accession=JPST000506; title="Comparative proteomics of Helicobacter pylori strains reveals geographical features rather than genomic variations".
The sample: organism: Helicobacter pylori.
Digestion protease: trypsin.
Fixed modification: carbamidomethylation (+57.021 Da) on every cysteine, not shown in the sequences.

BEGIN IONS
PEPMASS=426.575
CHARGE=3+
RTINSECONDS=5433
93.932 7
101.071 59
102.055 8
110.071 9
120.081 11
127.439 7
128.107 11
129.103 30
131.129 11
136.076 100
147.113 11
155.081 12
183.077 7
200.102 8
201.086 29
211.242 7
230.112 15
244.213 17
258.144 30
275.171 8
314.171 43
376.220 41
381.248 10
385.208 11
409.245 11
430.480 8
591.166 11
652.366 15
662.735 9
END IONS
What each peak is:
m/z 147.113: y1+
m/z 275.171: y2+
m/z 376.220: y3+
m/z 652.366: y5+
m/z 201.086: b2+
m/z 314.171: b3+
m/z 129.103: y1-H2O+
m/z 258.144: y2-NH3+
m/z 183.077: b2-H2O+
m/z 409.245: b4-H2O+
m/z 102.055: a1+
m/z 200.102: int. AQ
m/z 230.112: int. TQ
m/z 101.071: Q immonium
m/z 136.076: Y immonium
Peptide matches:
  EAIIAQYLTQK, 99%
Calculated mass: 1276.7027 Da; Cleavages seen: 6 of 10; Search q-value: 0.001; Source protein: Glycine--tRNA ligase beta subunit (glyS, A0AB36S0S0); Residues the ladder does not order: E1-A2, I4-Q6, Y7-L8